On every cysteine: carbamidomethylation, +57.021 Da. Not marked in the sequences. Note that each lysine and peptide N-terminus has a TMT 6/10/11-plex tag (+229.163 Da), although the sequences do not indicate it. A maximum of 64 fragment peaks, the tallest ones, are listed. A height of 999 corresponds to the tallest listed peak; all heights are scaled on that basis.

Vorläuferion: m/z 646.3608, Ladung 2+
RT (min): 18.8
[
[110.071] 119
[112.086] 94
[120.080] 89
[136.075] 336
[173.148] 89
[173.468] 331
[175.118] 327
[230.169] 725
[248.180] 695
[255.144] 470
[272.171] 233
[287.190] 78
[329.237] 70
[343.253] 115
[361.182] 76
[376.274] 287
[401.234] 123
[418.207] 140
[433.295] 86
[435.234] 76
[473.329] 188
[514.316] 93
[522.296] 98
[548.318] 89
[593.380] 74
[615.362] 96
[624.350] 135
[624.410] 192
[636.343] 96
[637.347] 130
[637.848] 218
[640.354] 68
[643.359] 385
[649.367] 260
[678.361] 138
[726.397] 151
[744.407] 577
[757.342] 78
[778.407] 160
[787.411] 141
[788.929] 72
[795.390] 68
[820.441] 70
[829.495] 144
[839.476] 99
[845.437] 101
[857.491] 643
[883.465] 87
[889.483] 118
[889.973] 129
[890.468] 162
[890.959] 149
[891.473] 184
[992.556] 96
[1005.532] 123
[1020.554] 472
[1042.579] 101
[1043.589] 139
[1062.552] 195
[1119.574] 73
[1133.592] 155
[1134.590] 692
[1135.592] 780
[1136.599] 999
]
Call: GNLETIYPR
Estimated probability: 0.99
PTMs: only the fixed ones
Theoretical neutral mass: 1290.7135 Da
Precursor mass error: -5.0 ppm
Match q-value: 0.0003
From protein: Elongator complex protein 1 (CTHT_0013680, G0S1I1)
Taxon: Chaetomium thermophilum
Neutral mass: 1290.707 Da
Assignments: 112.086 -> immonium R-NH3, 136.075 -> immonium Y, 175.118 -> y(1), 230.169 -> whole tag, 255.144 -> y(2)-NH3, 272.171 -> y(2), 287.190 -> b(1), 401.234 -> b(2), 418.207 -> y(3)-NH3, 435.234 -> y(3), 514.316 -> b(3), 548.318 -> y(4), 615.362 -> a(4), 637.848 -> precursor-NH3 2+, 643.359 -> b(4), 649.367 -> y(5), 726.397 -> b(5)-H2O, 744.407 -> b(5), 778.407 -> y(6), 829.495 -> a(6), 839.476 -> b(6)-H2O, 857.491 -> b(6), 992.556 -> a(7), 1005.532 -> y(8), 1020.554 -> b(7)

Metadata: The sample analysed here came from Thermochaetoides thermophila. Experimental condition: strain: CGMCC 3.17990; material: mycelium; medium: CCM medium; time: 3 days growth; temperature: 30, 50 and 55 °C mixed in one TMT set; fraction: 7. The digest was prepared with trypsin. Peptides were fragmented with HCD and the spectra were recorded on Q Exactive Plus.